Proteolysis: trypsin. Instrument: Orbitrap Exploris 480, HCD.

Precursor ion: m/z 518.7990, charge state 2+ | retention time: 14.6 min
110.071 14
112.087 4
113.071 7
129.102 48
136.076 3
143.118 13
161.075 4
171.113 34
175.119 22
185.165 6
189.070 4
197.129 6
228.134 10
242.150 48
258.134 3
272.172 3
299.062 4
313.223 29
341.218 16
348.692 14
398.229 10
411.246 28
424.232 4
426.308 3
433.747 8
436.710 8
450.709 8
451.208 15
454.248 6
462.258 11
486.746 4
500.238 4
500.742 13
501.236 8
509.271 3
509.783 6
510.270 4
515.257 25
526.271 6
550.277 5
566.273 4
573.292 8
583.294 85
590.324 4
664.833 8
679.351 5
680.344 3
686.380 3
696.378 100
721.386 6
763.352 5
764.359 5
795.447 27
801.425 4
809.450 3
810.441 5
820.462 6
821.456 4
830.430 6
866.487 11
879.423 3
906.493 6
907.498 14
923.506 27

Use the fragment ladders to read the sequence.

At charge 2+, a precursor m/z of 518.7990 gives a neutral mass of 1035.583 Da.

From the C-terminus, the y series, with water plus one proton (19.018) as its origin:
y1 175.119: +156.101 = R
y3 411.246: +236.127 = a gap that may be H + V (this step gives no order)
y4 526.271: +115.025 = D
y5 583.294: +57.023 = G
y6 696.378: +113.084 = L/I
y7 795.447: +99.069 = V
y8 866.487: +71.040 = A
y9 923.506: +57.019 = G
MH+ - last y ion: 113.08 = L/I

b-ion ladder, read starting at the N-terminus, from a single proton (1.007):
b2 171.113: +170.106 = a gap that may be A + V, or G + L/I (this step gives no order)
b3 242.150: +71.037 = A
b4 341.218: +99.068 = V

So far the sequence reads LGAVLGD<236.127>R, with masses in place of the unread parts. Mass does not tell L from I, so L stands for either.

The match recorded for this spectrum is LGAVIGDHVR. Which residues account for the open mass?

236.127: HV, 236.127 by calculation
Peptide mass: 1035.583 Da (calculated).

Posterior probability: 0.99
Ion assignments: 110.071 imm(H) | 112.087 imm(R-NH3) | 143.118 a2 | 171.113 b2 | 175.119 y1 | 228.134 int GAV | 242.150 b3 | 313.223 a4 | 341.218 b4 | 348.692 y6^2+ | 398.229 y7^2+ | 411.246 y3 | 433.747 y8^2+ | 462.258 y9^2+ | 526.271 y4 | 566.273 y5-NH3 | 583.294 y5 | 679.351 y6-NH3 | 696.378 y6 | 795.447 y7 | 866.487 y8 | 923.506 y9